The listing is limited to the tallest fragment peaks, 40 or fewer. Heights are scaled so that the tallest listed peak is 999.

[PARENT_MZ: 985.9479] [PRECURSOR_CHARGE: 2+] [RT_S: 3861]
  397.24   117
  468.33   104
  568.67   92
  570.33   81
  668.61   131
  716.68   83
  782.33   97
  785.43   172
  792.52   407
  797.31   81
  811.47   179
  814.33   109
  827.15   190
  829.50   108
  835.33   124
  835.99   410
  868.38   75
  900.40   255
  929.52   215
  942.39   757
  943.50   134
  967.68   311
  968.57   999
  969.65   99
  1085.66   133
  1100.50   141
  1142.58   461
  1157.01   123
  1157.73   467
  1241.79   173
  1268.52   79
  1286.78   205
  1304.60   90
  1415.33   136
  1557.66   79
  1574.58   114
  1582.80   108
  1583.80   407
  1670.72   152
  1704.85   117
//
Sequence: WNSPAEEGLSDC[+57.0215]EVFPK[+6.0201] (near certain)
Mods: carbamidomethylation on C12 and a heavy SILAC label on K17
Molecular formula: C80[13C]6H125N21O30S
Monoisotopic mass: 1969.8823 Da
Precursor error: -0.5 ppm
Backbone bonds with an ion: 8 of 16
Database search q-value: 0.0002
Species: Mus musculus
Observed mass: 1969.881 Da
Order taken from the database: W1-N2, P4-E6, L9-S10, C12-V14, F15-K17
Matched peaks:
y3+ 397.24
b4-NH3+ 468.33
y10-H2O++ 570.33
y6+ 785.43
y14++ 792.52
b7-NH3+ 797.31
b7+ 814.33
y15-H2O++ 827.15
y15++ 835.99
y7+ 900.40
y9+ 1100.50
y10+ 1157.73
y11-H2O+ 1268.52
y11+ 1286.78
b14-NH3+ 1557.66
b14+ 1574.58
y14+ 1583.80
y15+ 1670.72

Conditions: Species sampled: Mus musculus. enzyme=trypsin. The mass spectrometer was LTQ Orbitrap. Fragment masses are of low resolution, good to about 0.5 m/z.